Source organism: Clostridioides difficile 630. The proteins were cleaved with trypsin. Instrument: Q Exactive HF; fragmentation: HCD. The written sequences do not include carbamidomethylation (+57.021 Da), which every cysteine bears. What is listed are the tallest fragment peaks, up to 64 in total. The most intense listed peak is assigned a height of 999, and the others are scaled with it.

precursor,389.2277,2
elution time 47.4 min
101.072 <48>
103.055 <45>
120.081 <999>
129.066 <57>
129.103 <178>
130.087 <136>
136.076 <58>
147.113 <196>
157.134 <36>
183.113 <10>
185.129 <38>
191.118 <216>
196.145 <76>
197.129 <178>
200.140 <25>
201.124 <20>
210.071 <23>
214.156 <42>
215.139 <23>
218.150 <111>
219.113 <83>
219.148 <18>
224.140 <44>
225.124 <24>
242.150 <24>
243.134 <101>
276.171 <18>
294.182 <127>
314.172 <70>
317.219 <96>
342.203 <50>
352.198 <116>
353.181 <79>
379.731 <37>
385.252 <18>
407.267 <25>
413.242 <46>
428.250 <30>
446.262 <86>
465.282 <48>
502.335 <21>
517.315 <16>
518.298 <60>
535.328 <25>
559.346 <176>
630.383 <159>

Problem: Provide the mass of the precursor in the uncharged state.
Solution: In daltons, 776.441, from (m/z − 1.00728) × 2.

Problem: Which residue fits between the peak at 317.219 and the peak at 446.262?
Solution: The two peaks differ by 129.043; this matches glutamate (E), residue mass 129.043.

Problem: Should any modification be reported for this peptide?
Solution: No modification to report.

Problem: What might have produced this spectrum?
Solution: FAIEVAK - 99%

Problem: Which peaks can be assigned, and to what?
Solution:
120.081,immonium F
191.118,a2+
147.113,y1+
129.103,y1-H2O+
559.346,y5+
630.383,y6+
130.087,y1-NH3+
218.150,y2+
243.134,internal-IE
317.219,y3+
446.262,y4+
219.113,b2+
314.172,internal-AIE
342.203,internal-IEV
413.242,internal-AIEV
185.129,internal-AI
157.134,internal-AI-CO
428.250,y4-H2O+
200.140,y2-H2O+
225.124,internal-IE-H2O
215.139,internal-IE-CO
201.124,y2-NH3+

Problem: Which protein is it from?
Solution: DUF1177 domain-containing protein (CD630_07800, Q189X3), residues 271 to 277.

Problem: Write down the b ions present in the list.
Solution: b2.

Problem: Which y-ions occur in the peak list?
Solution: y1, y2, y3, y4, y5 and y6.